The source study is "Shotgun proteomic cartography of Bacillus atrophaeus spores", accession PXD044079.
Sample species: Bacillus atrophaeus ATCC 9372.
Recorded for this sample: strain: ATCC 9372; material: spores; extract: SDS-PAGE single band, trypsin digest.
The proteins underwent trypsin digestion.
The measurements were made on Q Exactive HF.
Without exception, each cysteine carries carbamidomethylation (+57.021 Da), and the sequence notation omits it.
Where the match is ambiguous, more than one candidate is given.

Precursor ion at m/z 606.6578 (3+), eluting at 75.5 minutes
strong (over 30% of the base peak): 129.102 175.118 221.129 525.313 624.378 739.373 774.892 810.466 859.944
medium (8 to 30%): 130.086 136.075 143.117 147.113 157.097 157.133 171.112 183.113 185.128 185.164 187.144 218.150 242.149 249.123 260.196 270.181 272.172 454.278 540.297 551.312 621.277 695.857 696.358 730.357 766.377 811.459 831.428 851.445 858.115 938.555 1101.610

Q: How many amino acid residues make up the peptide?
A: 17 amino acid residues.

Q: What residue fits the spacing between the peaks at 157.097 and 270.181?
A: Delta = 113.084; match: leucine or isoleucine (L/I) (residue mass 113.084).

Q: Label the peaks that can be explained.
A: 147.113 y1 +K; 260.196 y2 +L; 454.278 y4 +GH; 525.313 y5 +A; 624.378 y6 +V; 810.466 y7 +W; 938.555 y8 +K; 1101.610 y9 +Y; 551.312 y9^2+; 695.857 y12^2+ +SSD; 739.373 y13^2+ +S; 774.892 y14^2+ +A; 831.428 y15^2+ +L; 859.944 y16^2+ +G; 157.097 b2 +VG; 270.181 b3 +L; 130.086 y1-17; 766.377 y14-17^2+; 129.102 a2; 143.117 int(GL-28); 157.133 int(LA-28); 171.112 int(GL); 185.128 int(LA); 242.149 int(GLA); 136.075 Y immonium; 696.358 y12^2+ M+1

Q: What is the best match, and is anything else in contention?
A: VGLASSSDYKWVAGHLK
Assignment confidence: secure